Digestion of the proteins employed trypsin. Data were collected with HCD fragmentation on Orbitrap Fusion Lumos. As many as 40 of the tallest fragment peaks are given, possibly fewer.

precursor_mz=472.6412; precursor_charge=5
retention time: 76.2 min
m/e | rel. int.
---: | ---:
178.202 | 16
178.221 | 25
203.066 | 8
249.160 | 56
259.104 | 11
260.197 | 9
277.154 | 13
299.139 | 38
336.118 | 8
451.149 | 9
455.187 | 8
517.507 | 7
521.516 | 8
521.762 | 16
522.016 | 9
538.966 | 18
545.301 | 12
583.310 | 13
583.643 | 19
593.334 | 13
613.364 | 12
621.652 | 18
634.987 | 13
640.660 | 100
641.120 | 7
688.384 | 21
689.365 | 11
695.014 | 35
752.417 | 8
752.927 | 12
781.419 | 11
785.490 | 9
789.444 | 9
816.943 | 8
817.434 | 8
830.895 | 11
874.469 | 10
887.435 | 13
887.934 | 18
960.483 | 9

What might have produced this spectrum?
1) LYYGDDEKYFRKPYNFLK (0.99)

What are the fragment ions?
a2: 249.160
y2: 260.197
b2: 277.154
int(YGD): 336.118
int(YGDD): 451.149
y13^3: 583.310
y13^3 13C: 583.643
y14^3: 621.652
y15^3: 640.660
y10^2: 688.384
y16^3: 695.014
y11^2: 752.417
y6: 781.419
y12^2: 816.943
y13^2: 874.469
y15^2: 960.483

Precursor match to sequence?
Theory gives m/z 472.6410; the error is then +0.5 ppm.